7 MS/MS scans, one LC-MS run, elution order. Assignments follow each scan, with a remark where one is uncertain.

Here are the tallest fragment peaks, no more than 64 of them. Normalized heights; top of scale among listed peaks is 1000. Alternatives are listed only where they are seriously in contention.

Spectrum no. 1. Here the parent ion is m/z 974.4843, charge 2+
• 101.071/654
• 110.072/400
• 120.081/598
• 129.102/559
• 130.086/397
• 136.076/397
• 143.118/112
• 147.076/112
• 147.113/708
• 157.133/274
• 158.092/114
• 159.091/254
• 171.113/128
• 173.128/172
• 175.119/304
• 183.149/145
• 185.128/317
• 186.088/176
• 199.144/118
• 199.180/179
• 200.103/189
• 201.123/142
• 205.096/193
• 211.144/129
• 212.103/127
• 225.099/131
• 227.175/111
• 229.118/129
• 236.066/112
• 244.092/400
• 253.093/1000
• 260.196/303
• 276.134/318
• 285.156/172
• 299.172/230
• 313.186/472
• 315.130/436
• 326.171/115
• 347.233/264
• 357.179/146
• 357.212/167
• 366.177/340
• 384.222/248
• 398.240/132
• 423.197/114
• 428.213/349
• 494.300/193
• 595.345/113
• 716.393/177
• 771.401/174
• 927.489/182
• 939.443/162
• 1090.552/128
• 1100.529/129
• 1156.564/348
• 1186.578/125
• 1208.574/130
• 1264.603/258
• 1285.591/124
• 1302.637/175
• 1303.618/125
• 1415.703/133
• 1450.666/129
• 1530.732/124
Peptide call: unknown

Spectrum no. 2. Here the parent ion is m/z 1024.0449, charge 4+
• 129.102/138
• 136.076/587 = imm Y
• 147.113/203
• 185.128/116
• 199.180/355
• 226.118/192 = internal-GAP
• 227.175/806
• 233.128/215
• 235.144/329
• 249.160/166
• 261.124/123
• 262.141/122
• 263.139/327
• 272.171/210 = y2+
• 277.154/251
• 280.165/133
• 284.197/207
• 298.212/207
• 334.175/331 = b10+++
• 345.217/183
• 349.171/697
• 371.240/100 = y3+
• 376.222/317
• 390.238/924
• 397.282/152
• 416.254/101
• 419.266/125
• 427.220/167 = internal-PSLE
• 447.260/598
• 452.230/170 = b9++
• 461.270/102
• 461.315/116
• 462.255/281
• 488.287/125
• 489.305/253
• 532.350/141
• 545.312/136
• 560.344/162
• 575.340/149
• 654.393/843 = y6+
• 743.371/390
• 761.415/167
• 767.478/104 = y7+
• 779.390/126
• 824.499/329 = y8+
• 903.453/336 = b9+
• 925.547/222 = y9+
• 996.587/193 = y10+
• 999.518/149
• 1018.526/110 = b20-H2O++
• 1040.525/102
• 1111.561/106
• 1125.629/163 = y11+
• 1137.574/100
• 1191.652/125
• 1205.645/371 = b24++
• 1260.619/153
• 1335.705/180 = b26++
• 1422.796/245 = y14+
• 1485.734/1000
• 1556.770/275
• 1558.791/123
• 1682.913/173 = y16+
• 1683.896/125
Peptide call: GQRHPQAGAPPPPRVPEPSPATALPYPSLEATGLPSVVPR via the M+1 peak (prob. 90%)

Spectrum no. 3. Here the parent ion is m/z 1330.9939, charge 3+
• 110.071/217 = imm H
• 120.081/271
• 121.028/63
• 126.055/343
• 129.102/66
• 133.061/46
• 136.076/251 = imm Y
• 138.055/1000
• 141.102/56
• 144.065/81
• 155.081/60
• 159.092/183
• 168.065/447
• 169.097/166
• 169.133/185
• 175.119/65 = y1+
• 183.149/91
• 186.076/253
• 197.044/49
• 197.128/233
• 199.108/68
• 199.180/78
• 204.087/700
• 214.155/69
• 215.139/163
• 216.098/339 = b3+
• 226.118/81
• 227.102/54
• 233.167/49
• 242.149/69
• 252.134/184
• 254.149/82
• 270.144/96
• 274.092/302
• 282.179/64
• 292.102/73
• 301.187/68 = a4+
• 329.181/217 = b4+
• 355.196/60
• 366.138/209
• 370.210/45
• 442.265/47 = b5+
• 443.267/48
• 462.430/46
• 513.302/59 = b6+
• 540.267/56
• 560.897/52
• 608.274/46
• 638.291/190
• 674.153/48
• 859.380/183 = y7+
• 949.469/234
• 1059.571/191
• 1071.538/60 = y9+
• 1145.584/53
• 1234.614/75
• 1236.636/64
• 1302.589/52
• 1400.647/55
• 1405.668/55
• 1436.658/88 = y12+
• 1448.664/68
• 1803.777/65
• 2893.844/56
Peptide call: SGALLAC[+57.0215]GIVNSGVRNEC[+57.0215]DPALALLSDYVLHNSNTMR via the M+3 peak (prob. 85%); alternatively something else (prob. 15%)

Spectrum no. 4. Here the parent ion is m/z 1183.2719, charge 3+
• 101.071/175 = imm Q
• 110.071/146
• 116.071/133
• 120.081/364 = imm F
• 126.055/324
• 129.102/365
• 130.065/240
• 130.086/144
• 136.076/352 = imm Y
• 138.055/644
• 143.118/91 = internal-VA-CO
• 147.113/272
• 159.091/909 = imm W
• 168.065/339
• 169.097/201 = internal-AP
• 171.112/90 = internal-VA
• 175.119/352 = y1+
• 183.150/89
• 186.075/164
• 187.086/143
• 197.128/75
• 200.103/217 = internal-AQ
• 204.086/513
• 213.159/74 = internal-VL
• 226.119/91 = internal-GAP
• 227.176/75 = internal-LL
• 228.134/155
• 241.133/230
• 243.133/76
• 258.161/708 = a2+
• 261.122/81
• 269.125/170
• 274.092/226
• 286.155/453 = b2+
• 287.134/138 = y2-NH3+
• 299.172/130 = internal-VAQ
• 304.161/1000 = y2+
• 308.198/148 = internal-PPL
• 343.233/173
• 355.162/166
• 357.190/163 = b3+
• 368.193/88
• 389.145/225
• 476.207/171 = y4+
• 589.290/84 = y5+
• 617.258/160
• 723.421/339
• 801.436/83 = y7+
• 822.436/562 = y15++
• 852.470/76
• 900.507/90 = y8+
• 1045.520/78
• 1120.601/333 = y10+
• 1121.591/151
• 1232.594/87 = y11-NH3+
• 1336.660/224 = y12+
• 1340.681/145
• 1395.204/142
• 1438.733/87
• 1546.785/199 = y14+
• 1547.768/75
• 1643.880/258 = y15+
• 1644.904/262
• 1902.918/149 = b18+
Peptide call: WVAQSVSPSPDRFGLFGAPPLSEGYVVLLGDER via the M+2 peak (prob. 90%)

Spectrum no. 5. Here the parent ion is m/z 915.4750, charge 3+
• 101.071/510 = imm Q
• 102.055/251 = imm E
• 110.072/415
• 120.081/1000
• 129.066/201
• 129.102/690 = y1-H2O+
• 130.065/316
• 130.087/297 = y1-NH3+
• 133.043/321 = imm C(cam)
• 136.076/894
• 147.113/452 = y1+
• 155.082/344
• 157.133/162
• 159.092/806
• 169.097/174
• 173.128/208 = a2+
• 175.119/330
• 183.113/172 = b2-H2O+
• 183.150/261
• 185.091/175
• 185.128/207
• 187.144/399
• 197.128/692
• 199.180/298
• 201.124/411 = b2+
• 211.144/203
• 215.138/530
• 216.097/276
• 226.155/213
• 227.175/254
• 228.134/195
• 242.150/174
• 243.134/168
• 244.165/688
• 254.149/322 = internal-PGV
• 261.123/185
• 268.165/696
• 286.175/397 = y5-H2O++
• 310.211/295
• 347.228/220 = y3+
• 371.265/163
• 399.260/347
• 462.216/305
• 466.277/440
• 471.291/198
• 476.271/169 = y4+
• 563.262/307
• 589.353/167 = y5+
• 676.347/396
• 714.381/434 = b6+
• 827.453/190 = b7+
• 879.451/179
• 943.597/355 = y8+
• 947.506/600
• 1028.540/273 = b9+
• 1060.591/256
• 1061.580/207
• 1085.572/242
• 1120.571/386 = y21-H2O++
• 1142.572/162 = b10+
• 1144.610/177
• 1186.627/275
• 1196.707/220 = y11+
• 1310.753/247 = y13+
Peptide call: SLRELDLSNNC[+57.0215]MGGPGVLQLLESLK via the M+1 peak (prob. 99%)

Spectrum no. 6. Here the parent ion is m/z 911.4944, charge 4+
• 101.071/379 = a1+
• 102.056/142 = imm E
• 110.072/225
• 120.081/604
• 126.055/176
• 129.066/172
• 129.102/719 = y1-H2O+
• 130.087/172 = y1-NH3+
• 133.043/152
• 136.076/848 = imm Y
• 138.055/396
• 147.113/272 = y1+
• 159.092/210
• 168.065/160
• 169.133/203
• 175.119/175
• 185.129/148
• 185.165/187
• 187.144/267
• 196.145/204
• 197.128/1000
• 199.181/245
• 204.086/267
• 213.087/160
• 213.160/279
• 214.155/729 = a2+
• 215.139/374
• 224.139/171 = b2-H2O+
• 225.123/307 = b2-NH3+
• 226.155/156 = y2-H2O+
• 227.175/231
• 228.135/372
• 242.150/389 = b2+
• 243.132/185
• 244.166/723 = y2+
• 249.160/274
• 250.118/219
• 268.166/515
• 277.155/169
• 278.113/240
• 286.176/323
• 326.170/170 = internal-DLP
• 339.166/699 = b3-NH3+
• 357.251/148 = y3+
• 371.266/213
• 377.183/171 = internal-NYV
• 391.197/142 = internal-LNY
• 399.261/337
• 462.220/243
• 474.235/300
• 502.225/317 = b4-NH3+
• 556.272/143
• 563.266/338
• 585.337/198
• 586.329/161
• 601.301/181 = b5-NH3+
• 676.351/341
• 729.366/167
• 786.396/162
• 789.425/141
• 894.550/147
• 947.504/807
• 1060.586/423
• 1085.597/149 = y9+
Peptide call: QLNYVQLEIDIKNETIILANTENTELRDLPK via the M+2 peak (prob. 55%); alternatively something else (prob. 45%)

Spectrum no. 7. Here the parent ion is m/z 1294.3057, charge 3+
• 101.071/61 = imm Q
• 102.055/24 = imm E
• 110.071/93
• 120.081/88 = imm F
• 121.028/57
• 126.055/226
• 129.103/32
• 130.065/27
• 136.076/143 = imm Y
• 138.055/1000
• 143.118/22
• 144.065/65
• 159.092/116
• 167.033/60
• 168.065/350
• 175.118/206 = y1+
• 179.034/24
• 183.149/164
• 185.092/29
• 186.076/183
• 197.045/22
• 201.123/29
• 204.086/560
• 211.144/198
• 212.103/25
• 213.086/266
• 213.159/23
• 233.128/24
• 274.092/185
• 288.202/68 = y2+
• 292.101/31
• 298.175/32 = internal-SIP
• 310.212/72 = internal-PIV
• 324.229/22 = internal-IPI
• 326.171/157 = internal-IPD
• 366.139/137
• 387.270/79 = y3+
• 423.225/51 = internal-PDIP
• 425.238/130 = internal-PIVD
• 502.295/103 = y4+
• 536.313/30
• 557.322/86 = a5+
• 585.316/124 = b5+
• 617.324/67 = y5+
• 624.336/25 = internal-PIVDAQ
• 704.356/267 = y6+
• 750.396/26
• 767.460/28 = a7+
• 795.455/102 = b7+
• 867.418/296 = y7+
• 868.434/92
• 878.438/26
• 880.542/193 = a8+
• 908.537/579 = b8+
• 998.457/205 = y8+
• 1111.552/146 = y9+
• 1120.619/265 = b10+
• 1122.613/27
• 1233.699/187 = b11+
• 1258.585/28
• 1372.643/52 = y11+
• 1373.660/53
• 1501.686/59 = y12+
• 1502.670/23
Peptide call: RPMSIPIIPDIPIVDAQGGEDYENFLMYSDDVLR via the M+2 peak (prob. 90%)

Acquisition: Species in the dataset: Homo sapiens and Mus musculus. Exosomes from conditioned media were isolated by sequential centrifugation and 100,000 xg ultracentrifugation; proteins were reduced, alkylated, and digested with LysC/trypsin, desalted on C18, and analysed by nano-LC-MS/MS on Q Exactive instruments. The sample: strain: Pan02 (pancreatic cancer cell line); material: exosomes from cell culture supernatant; extract: sequential ultracentrifugation, tryptic digest. Digestion enzyme: trypsin. Which fragmentation method? HCD.